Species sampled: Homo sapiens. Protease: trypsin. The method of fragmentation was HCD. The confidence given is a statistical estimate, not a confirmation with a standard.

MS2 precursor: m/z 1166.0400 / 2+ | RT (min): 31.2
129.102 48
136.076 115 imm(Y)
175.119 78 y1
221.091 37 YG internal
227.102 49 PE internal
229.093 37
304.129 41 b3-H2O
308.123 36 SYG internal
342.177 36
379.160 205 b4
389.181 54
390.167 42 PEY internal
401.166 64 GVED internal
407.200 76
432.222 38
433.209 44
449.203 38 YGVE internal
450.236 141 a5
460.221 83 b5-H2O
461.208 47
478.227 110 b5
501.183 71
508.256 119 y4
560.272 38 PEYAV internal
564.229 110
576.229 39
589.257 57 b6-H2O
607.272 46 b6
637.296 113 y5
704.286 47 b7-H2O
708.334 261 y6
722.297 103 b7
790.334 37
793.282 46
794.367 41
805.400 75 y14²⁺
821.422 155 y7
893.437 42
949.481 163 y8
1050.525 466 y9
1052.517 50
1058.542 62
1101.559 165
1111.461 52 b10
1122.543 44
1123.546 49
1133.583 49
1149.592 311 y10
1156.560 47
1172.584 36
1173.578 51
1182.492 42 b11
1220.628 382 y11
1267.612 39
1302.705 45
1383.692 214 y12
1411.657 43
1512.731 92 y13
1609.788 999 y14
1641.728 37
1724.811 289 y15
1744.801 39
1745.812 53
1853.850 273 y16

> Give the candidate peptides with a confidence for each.
1) ASYGVEDPEYAVTQLAQ(+0.98)TTMR	99%

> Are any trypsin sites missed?
None present.

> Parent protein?
Stomatin-like protein 2, mitochondrial (STOML2, Q9UJZ1), residues 115 to 135.

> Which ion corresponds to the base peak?
The identity of the m/z 1609.788 peak is y14: the last 14 residues (PEYAVTQLAQTTMR), charge 1+.